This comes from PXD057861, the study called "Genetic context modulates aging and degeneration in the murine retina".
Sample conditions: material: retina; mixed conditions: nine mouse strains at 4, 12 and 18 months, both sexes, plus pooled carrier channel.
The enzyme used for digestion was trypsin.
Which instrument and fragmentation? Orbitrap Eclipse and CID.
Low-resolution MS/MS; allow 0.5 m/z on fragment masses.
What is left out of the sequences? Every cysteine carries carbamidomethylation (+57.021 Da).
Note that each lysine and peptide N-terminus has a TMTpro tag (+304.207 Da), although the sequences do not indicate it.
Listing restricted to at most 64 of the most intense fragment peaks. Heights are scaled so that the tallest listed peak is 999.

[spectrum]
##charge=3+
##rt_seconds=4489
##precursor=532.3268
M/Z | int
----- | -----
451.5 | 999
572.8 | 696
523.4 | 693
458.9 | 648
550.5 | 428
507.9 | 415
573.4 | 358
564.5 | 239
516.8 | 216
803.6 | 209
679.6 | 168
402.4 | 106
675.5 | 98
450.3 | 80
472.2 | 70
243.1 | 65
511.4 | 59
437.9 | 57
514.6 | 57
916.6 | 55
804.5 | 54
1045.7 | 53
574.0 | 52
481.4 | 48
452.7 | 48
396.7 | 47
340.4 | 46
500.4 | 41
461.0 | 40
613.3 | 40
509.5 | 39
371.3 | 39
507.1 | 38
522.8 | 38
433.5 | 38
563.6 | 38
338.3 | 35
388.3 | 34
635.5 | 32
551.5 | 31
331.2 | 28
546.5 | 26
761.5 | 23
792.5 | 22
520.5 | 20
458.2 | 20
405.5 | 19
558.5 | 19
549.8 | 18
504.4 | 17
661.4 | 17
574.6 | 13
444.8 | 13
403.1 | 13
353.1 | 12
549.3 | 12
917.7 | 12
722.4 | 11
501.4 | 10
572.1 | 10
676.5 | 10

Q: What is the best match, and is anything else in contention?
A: {"QLEQLEVK": "firm"}

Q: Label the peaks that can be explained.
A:
- y3++, 340.4
- y4++, 396.7
- b4++, 402.4
- y1, 451.5
- b5++, 458.9
- y5++, 461.0
- y6-NH3++ or y6-H2O++, 516.8
- b6++, 523.4
- b2, 546.5
- y2, 550.5
- y2 iso1, 551.5
- b7++, 572.8
- b3, 675.5
- b3 iso1, 676.5
- y3, 679.6
- y4, 792.5
- b4, 803.6
- b4 iso1, 804.5
- b5, 916.6
- b5 iso1, 917.7
- b6, 1045.7

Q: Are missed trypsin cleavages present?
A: The peptide contains none.

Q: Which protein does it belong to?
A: Rootletin (Crocc, Q8CJ40), residues 668 to 675.